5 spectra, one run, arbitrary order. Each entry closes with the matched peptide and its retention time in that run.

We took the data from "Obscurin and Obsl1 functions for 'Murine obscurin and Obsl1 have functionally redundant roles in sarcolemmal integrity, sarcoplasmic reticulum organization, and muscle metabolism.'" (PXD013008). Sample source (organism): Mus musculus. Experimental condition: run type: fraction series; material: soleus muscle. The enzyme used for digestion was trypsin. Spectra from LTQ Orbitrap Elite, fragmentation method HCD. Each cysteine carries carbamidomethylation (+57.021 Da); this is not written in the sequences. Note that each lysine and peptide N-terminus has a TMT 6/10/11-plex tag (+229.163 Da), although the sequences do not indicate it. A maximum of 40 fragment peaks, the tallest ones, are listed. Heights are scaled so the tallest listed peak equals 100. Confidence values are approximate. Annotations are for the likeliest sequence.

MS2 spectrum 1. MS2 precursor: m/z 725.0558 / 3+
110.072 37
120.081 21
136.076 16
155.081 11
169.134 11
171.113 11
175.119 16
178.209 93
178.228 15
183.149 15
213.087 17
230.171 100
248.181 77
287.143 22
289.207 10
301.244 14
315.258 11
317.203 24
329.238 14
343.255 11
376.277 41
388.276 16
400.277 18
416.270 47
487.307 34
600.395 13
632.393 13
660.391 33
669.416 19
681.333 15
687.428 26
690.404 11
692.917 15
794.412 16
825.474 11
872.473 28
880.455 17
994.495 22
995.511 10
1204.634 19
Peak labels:
120.08 → F immonium
175.12 → y1
230.17 → tag ion
289.21 → a1
317.20 → b1
388.28 → a2
416.27 → b2
632.39 → a4
660.39 → b4
681.33 → y6
794.41 → y7
872.47 → b6
994.50 → y9
1204.63 → y11
Hits: {"SVPFPDPPLAEISFSNAR": "secure, 99%"}
Recorded at 75.8 min

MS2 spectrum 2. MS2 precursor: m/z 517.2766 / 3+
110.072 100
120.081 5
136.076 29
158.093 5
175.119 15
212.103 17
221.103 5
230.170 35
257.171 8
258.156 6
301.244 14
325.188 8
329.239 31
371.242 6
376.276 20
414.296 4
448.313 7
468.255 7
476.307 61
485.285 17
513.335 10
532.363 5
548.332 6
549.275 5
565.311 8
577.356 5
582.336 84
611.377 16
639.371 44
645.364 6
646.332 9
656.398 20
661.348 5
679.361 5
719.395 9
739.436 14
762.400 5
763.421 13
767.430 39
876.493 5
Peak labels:
110.07 → H immonium
120.08 → F immonium
136.08 → Y immonium
158.09 → y1-NH3
175.12 → y1
212.10 → int(PN)
230.17 → tag ion
258.16 → y2-CH4SO
301.24 → a1
325.19 → int(PNL)
329.24 → b1
371.24 → y3-CH4SO
448.31 → a2
476.31 → b2
485.29 → y4-CH4SO
582.34 → y5-CH4SO
611.38 → a3
639.37 → b3
646.33 → y5
719.40 → y6-CH4SO
739.44 → a4
767.43 → b4
Hits: {"VFYQHPNLM[Oxidation]R": "secure, 99%"}
Recorded at 33.0 min

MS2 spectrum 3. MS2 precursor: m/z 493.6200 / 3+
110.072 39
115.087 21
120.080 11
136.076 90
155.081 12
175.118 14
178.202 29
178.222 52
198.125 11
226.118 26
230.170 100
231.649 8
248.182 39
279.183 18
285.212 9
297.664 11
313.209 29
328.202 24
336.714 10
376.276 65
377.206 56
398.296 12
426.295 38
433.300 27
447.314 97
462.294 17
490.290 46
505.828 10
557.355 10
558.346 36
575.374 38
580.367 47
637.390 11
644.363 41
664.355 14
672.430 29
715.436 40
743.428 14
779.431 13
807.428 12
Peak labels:
136.08 → Y immonium
155.08 → int(PG)
198.13 → int(PQ-CO)
226.12 → int(PQ)
230.17 → tag ion
328.20 → y4-NH3++
336.71 → y4++
376.28 → y1
377.21 → b1
426.30 → b2-CH4SO
447.31 → y2
462.29 → a2
490.29 → b2
558.35 → y3-NH3
575.37 → y3
580.37 → b4-CH4SO
644.36 → b4
672.43 → y4
743.43 → b5-CH4SO
779.43 → a5
807.43 → b5
Hits: {"M[Oxidation]IPGYPQAK": "secure, 99%"}
Recorded at 33.8 min

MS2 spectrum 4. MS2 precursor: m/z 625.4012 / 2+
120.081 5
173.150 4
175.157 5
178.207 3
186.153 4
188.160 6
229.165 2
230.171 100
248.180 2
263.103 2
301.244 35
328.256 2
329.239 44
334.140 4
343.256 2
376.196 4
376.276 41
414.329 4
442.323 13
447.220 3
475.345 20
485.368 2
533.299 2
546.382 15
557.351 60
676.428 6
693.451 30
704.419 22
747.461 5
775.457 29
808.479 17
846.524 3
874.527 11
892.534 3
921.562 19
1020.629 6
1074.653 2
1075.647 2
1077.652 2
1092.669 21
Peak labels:
120.08 → F immonium
230.17 → tag ion
263.10 → int(DF)
301.24 → a1
329.24 → b1
334.14 → int(DFA)
376.28 → y1
414.33 → a2
442.32 → b2
475.35 → y2
546.38 → y3
557.35 → b3
676.43 → y4-NH3
693.45 → y4
704.42 → b4
747.46 → a5
775.46 → b5
808.48 → y5
846.52 → a6
874.53 → b6
921.56 → y6
Hits: {"VIDFAVK": "secure, 99%"}
Recorded at 55.9 min

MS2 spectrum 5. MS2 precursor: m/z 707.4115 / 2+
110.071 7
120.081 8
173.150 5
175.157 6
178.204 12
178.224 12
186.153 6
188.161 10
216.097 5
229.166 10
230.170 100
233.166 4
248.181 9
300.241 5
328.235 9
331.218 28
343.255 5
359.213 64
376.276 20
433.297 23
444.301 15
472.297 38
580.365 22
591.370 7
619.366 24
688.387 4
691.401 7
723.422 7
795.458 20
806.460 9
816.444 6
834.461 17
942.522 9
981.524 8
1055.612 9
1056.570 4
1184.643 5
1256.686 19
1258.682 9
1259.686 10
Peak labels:
120.08 → F immonium
216.10 → int(SQ)
230.17 → tag ion
331.22 → a1
359.21 → b1
376.28 → y1
433.30 → y2
444.30 → a2
472.30 → b2
580.37 → y3
591.37 → a3
619.37 → b3
688.39 → b4-H2O
691.40 → y4-NH3
795.46 → y5
806.46 → a5
816.44 → b5-H2O
834.46 → b5
942.52 → y6
981.52 → b6
1055.61 → y7
Hits: {"ELFSQFGK": "secure, 99%"}
Recorded at 53.7 min